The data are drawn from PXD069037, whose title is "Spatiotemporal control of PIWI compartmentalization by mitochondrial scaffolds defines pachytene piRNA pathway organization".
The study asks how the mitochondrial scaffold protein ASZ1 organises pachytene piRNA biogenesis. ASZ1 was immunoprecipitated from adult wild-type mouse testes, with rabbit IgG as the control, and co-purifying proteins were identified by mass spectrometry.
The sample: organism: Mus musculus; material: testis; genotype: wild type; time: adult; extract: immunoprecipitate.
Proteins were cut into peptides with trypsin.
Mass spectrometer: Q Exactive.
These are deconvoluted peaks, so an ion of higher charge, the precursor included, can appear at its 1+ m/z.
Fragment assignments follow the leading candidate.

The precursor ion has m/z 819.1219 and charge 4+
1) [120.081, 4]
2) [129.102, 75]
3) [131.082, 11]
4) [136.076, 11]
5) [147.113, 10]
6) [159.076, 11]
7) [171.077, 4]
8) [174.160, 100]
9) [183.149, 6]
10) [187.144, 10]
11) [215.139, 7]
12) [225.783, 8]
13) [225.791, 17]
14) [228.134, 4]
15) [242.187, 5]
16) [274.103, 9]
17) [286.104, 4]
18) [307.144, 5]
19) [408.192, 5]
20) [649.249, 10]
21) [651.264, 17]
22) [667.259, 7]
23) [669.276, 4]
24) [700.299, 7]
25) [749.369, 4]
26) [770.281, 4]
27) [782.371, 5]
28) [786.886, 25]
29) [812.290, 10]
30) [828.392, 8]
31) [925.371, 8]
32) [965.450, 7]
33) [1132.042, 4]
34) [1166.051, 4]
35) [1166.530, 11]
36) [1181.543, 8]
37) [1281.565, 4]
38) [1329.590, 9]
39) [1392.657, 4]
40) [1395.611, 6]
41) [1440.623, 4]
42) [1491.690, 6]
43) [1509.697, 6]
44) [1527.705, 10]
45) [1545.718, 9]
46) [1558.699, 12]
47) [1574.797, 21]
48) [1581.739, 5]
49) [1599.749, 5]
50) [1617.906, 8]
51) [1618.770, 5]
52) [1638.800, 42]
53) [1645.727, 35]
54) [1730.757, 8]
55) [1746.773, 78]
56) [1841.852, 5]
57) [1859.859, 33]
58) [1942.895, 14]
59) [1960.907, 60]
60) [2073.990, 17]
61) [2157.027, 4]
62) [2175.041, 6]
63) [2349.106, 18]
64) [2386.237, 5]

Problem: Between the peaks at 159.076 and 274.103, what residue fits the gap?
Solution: The observed gap, 115.027, agrees with the residue mass of aspartate (D), 115.027.

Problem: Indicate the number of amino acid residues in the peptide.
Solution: The peptide is 28 residues long.

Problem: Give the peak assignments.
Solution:
1746.773: y14
129.102: y1-18
1960.907: y16
1645.727: y13
1859.859: y15
2349.106: y20
2073.990: y17
1942.895: y16-18
1558.699: y12
136.076: Y immonium
159.076: b2
1166.530: y9
131.082: a2
147.113: y1
187.144: int. TL-28
1527.705: b14
812.290: b7
1329.590: y10
274.103: b3
925.371: b8
828.392: y6
965.450: y7
700.299: y5
215.139: int. TL
1509.697: b14-18
1491.690: y25-18(2+)
2175.041: y18
408.192: y3
307.144: y2
1841.852: y15-18
1166.051: y20-18(2+)
2157.027: y18-18
1440.623: y11-17
228.134: int. NL

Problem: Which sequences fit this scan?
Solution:
* SADC[Carbamidomethyl]TYNLSSTLTLTSTQYNSHKEYTC[Carbamidomethyl]K (confident)